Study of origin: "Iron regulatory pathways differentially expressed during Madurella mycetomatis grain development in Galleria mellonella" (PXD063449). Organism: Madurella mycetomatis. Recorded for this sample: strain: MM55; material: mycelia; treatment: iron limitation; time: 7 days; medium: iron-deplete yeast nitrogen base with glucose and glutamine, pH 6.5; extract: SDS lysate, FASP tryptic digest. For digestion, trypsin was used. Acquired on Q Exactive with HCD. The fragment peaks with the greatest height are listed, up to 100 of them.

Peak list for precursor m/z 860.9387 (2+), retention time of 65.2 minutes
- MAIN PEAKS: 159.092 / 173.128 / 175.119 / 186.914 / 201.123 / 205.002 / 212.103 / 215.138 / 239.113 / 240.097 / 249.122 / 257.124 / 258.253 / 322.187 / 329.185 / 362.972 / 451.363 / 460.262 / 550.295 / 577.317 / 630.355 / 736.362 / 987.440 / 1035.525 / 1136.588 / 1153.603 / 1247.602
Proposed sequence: SLQQQTWIADVEFR (confidence 99%)
Modified residues: none; Molecular formula: C77H117N21O24; Mass error: +2.8 ppm; Backbone bonds with an ion: 7 of 13; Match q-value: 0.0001; Precursor neutral mass: 1719.863 Da; Order not fixed by the main ion series: S1-L2, Q4-T6, W7-I8, A9-D10, V11-E12
Explained peaks:
- Imm-W, 159.092
- a2, 173.128
- y1, 175.119
- b2, 201.123
- internal-QQ, 257.124
- y2, 322.187
- b3, 329.185
- y4, 550.295
- y6, 736.362
- y8, 1035.525
- y10-NH3, 1247.602